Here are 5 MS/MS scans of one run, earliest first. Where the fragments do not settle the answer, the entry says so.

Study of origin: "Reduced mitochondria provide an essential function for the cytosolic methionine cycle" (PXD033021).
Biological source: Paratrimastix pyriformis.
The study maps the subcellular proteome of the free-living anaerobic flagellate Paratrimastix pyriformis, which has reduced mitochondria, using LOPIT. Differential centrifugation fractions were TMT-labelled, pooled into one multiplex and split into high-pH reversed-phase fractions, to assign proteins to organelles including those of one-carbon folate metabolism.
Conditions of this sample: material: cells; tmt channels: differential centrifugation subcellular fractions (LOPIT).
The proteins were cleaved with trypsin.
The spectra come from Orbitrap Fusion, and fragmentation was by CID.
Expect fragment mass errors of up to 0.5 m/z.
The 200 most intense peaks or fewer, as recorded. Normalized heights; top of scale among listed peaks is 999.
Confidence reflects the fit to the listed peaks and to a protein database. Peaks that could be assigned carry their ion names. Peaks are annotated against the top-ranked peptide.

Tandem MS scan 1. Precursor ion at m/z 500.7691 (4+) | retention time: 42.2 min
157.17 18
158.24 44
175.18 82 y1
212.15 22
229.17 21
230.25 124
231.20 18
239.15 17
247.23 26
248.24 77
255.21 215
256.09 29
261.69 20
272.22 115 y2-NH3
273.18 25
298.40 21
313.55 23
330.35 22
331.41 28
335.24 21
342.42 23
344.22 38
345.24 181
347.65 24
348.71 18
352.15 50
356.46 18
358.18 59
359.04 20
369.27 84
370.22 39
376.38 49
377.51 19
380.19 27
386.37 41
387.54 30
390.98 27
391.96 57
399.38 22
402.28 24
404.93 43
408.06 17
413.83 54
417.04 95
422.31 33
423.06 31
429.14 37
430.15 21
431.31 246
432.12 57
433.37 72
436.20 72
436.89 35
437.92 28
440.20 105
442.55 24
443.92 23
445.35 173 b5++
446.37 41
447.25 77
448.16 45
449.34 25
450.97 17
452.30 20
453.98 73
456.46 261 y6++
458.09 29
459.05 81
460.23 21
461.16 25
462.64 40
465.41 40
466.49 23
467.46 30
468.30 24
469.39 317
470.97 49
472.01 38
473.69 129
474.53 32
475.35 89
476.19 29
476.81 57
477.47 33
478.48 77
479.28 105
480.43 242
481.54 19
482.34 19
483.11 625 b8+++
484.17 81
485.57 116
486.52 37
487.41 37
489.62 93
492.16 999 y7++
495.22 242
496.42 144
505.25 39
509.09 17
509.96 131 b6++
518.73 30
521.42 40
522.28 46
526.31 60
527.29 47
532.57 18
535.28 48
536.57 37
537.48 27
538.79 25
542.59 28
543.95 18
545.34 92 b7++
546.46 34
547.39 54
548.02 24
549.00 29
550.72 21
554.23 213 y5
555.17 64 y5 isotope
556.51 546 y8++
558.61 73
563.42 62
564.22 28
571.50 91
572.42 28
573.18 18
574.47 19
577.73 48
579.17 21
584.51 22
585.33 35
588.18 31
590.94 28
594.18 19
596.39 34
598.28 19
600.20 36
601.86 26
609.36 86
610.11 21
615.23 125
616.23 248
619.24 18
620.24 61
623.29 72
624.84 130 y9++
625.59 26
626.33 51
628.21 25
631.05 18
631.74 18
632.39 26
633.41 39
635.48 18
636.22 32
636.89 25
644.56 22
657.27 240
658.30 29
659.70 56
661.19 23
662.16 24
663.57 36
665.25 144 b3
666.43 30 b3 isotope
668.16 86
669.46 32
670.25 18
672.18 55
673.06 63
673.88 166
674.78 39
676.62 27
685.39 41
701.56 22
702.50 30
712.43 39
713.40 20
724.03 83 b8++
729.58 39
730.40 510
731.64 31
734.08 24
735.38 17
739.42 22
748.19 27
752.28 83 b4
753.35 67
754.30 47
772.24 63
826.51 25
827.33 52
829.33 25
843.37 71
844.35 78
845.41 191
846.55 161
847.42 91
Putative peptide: (tmt)-QFC(cam)SHEAK(tmt)PPANR, 98%
Calculated monoisotopic mass: 1999.0464 Da
Organism: Paratrimastix pyriformis
Order taken from the database: Q1-C3, P9-N12

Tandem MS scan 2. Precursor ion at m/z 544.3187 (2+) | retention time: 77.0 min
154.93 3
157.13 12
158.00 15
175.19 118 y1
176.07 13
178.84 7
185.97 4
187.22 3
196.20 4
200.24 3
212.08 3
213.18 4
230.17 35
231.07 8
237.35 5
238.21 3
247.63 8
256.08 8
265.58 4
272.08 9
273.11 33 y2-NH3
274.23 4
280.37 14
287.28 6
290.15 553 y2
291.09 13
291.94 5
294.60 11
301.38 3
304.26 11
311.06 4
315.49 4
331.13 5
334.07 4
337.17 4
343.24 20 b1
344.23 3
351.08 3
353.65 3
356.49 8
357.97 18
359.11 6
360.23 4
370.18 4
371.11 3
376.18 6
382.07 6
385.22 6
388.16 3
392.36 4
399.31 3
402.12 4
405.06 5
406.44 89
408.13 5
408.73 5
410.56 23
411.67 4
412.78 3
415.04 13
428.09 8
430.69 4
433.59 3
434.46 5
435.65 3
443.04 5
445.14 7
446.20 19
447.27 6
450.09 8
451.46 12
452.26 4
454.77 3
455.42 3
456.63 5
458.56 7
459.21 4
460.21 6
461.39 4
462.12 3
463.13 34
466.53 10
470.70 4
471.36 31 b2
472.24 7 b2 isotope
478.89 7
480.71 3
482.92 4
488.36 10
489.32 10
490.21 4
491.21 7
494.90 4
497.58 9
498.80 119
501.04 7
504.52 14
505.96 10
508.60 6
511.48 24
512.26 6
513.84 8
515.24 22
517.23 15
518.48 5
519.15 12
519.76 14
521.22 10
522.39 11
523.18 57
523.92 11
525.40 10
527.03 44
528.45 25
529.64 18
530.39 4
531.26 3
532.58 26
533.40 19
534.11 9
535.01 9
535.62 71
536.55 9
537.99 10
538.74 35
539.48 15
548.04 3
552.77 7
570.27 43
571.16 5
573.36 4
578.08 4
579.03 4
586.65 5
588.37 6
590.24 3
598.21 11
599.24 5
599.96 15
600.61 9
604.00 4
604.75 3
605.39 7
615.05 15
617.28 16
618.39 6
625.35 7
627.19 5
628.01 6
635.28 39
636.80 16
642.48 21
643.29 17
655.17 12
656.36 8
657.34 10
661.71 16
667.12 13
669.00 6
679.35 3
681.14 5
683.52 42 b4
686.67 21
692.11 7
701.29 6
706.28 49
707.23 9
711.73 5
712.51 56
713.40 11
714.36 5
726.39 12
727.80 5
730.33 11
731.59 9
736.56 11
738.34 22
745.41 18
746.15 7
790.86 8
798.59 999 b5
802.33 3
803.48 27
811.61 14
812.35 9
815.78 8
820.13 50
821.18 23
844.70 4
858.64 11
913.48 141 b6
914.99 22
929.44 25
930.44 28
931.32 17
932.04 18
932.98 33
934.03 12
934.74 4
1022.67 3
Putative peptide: (tmt)-LQVIDDR, 80%; alternatively other, 20%

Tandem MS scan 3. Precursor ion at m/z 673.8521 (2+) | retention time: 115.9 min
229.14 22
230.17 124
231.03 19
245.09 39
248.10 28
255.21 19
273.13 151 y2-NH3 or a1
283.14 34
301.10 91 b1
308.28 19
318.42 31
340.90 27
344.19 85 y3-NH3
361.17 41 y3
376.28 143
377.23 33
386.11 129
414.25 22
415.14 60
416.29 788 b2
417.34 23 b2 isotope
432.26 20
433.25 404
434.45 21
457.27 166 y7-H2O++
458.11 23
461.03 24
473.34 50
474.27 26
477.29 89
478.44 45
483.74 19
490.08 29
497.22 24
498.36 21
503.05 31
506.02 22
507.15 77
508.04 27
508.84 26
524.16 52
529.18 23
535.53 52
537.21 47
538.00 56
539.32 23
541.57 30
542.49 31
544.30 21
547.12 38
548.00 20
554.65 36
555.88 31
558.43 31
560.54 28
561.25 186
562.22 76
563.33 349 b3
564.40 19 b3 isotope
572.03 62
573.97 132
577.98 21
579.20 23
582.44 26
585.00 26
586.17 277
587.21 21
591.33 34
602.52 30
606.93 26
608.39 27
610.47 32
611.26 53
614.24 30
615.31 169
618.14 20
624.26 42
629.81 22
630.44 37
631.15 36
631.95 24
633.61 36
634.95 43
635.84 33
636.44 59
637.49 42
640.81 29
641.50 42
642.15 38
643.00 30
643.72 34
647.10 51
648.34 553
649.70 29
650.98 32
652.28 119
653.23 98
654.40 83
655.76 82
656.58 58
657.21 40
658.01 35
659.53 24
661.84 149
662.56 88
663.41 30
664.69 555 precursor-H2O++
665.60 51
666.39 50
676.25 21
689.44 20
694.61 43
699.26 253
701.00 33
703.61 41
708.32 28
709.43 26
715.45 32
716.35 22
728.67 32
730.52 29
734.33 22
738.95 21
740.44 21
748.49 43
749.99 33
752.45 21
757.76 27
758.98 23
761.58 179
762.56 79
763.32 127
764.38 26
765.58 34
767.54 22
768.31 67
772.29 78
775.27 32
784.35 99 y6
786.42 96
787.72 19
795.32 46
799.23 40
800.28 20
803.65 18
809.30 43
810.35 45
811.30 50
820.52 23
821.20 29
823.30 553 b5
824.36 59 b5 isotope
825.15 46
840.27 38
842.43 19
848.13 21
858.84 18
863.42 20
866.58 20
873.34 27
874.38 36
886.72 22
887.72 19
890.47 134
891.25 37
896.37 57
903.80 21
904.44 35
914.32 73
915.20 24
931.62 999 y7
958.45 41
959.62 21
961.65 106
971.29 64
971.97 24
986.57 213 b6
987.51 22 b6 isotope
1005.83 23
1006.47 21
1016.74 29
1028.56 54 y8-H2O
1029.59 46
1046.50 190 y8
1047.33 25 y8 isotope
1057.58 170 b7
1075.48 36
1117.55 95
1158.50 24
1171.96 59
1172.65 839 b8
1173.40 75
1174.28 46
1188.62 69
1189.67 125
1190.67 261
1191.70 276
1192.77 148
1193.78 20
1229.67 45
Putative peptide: (tmt)-ADFIFYADR, 95%
Calculated monoisotopic mass: 1345.6869 Da
Organism: Paratrimastix pyriformis
Order taken from the database: I4-F5

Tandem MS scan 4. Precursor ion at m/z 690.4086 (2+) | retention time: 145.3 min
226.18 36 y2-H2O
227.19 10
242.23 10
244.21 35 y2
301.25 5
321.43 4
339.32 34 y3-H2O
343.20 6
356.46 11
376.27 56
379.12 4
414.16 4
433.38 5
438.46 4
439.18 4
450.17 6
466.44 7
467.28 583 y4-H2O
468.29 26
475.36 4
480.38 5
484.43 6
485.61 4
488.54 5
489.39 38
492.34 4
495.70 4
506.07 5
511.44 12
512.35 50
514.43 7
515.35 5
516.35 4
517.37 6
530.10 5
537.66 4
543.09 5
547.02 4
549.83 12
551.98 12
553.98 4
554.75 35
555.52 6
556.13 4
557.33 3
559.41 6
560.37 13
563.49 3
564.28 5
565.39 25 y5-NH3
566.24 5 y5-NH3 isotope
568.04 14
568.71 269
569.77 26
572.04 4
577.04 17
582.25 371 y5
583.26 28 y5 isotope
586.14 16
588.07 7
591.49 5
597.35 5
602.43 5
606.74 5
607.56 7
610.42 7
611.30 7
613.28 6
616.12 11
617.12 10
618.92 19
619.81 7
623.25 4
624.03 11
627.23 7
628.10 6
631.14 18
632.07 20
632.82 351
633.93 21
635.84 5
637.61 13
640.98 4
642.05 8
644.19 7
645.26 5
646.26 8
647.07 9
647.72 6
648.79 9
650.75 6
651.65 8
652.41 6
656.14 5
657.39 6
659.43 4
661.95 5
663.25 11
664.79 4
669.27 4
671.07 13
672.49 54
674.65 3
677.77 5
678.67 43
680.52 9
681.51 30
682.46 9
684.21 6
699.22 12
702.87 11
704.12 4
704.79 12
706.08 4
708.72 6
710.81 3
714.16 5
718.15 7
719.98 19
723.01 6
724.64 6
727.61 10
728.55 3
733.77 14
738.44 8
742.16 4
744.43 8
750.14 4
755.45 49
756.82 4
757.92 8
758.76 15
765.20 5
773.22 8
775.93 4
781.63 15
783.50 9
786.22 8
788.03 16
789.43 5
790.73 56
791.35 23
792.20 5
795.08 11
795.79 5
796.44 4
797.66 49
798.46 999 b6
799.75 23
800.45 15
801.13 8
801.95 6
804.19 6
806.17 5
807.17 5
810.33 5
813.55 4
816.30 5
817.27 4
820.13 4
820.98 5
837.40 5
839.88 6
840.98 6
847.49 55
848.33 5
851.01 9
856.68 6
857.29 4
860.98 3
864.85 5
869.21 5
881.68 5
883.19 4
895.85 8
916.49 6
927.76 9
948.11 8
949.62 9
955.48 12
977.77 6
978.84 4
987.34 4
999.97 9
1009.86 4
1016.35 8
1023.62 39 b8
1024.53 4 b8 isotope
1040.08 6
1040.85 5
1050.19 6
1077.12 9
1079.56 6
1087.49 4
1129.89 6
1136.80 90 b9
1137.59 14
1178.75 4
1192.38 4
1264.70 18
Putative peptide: (tmt)-AIGDLVPQLQP, 95%
Calculated monoisotopic mass: 1378.8023 Da
Organism: Paratrimastix pyriformis
Order taken from the database: A1-V6, P7-Q8, Q10-P11

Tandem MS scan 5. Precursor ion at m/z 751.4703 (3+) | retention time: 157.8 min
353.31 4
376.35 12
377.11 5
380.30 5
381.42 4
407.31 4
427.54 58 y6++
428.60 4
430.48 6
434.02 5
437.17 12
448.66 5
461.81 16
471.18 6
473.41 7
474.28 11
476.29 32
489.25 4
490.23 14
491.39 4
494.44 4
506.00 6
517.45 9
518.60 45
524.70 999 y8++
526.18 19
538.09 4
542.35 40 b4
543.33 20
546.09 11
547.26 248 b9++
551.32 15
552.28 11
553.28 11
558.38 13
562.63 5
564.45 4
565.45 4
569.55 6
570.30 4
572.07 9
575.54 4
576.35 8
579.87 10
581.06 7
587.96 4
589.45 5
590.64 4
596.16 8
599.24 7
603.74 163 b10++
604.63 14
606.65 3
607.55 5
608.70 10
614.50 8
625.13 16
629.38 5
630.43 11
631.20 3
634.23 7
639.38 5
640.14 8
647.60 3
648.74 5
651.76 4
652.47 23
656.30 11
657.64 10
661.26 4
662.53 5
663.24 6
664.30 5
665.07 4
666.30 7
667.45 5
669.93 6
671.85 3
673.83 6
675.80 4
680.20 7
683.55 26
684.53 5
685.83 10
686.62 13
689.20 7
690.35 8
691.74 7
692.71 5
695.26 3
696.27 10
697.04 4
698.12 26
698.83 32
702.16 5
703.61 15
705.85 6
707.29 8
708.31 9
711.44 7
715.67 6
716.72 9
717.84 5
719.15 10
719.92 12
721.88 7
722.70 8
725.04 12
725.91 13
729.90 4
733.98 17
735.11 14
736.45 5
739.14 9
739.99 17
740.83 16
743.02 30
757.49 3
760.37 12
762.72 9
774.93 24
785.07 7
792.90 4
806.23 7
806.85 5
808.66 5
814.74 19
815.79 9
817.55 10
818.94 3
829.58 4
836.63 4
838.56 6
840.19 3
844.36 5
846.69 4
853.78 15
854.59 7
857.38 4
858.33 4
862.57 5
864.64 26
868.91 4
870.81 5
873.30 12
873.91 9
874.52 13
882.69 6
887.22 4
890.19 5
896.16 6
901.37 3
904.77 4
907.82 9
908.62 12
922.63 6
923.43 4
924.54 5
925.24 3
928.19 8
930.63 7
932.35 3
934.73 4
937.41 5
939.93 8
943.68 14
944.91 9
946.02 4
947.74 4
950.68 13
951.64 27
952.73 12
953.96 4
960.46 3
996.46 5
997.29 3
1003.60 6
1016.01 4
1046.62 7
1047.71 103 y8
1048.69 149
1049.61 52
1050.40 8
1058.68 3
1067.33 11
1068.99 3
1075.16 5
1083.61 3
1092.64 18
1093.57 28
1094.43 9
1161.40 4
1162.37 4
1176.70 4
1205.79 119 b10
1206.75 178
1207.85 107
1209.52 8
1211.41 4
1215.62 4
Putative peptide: (tmt)-AGLAPPWLGLPPPPAVIK(tmt), 85%; alternatively other, 15%
Calculated monoisotopic mass: 2251.3862 Da
Organism: Paratrimastix pyriformis
Order taken from the database: A1-A4, P5-G9, P13-K18